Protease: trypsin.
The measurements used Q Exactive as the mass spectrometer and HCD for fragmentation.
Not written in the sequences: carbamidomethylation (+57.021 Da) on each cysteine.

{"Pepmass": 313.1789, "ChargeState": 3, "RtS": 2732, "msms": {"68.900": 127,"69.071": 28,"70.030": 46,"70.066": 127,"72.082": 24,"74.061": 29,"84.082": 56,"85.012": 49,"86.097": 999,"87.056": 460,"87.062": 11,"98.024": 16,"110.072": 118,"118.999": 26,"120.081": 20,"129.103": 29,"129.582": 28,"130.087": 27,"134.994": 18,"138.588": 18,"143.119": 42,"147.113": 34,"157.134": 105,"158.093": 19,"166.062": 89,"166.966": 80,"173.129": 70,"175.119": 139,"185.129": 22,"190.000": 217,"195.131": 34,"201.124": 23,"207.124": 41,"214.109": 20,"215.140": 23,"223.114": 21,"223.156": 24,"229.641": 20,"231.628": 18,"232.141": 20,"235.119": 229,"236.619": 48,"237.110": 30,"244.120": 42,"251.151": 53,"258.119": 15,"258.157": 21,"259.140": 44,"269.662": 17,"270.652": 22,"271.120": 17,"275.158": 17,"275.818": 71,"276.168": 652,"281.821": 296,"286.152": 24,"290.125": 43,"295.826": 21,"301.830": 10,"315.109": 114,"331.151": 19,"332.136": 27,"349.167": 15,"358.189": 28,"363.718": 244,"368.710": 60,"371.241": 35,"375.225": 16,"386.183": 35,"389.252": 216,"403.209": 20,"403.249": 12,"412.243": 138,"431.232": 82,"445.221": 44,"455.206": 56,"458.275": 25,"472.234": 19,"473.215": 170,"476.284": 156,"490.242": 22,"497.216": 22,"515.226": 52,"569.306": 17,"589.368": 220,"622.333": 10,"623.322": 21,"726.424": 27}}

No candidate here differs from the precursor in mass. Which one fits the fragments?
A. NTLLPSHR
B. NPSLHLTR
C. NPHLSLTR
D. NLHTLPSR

C, that is, NPHLSLTR. Matches among the b and y ions: 2 for A, 8 for B, 12 for C and 2 for D.

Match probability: 99%
Annotated peaks:
immonium P 70.066
immonium T 74.061
immonium L/I 86.097
a1 87.056
immonium H 110.072
y2-H2O^2 129.582
y2^2 138.588
y1-NH3 158.093
int LS-CO 173.129
y1 175.119
y3^2 195.131
int LS 201.124
int PH-CO 207.124
int LT 215.140
b4-NH3^2 223.114
int HL-CO 223.156
y4-H2O^2 229.641
b4^2 231.628
int PH 235.119
int HL 251.151
y2-H2O 258.157
y2-NH3 259.140
y2 276.168
b3-H2O 331.151
b3-NH3 332.136
b3 349.167
y6^2 363.718
y3-H2O 371.241
y3 389.252
y7^2 412.243
b4-NH3 445.221
y4-H2O 458.275
y4 476.284
y5 589.368
y6 726.424